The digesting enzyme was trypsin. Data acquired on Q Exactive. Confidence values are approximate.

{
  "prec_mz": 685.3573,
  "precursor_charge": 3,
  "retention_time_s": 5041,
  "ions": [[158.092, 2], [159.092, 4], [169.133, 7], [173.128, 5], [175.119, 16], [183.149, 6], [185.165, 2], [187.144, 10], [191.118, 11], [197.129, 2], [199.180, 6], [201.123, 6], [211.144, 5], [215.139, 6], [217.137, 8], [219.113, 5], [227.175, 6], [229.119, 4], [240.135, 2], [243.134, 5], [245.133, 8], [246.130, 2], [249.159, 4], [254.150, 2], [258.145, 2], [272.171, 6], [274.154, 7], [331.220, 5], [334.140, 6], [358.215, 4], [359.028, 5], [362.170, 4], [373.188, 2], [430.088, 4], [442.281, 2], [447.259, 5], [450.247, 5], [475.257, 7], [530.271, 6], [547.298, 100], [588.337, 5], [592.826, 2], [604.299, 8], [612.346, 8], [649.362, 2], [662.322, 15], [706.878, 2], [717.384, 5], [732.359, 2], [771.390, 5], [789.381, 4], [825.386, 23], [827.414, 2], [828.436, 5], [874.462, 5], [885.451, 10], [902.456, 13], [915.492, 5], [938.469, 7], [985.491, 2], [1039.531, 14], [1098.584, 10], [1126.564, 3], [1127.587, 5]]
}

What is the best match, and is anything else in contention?
IPTYLEQGLTLYDPFQR (confidence 99%)

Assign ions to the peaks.
158.092: y1-NH3+, 175.119: y1+, 183.149: a2+, 187.144: int. LT-CO, 197.129: int. LT-H2O, 211.144: b2+, 215.139: int. LT, 243.134: int. LE, 274.154: y4++, 362.170: int. PTY, 373.188: int. PFQ, 447.259: a4+, 450.247: y3+, 475.257: b4+, 530.271: y4-NH3+, 547.298: y4+, 588.337: b5+, 604.299: int. PTYLE, 662.322: y5+, 717.384: b6+, 732.359: int. PTYLEQ, 825.386: y6+, 827.414: b7-H2O+, 874.462: a8+, 885.451: b8-NH3+, 902.456: b8+, 938.469: y7+, 1039.531: y8+, 1098.584: b10-H2O+

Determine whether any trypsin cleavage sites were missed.
None were missed.